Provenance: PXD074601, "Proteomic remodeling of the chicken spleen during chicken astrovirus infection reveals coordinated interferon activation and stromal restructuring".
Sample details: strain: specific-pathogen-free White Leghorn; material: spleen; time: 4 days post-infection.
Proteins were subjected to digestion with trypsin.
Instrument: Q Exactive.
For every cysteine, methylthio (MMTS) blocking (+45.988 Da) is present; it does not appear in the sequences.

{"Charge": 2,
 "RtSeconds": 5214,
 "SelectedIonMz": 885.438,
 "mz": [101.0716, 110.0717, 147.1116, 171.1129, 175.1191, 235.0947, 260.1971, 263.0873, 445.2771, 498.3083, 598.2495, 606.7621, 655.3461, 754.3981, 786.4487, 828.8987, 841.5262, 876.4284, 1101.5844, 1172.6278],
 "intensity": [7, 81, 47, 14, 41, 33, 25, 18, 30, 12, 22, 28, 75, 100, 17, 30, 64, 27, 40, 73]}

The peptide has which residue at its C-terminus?
Lysine, written K.

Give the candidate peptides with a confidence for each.
LCPTHADSLNNLANIK
Probability: 99%

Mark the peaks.
110.07 imm H | 147.11 y1 | 235.09 a2 | 260.20 y2 | 263.09 b2 | 445.28 y4 | 598.25 b5 | 606.76 b11^2+ | 655.35 y12^2+ | 754.40 y14^2+ | 786.45 y7 | 828.90 y15^2+ | 876.43 parent-H2O^2+ | 1101.58 y10 | 1172.63 y11

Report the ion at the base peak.
The ion observed at m/z 754.3981 is y14^2+. It represents the last 14 residues (PTHADSLNNLANIK), charge 2+.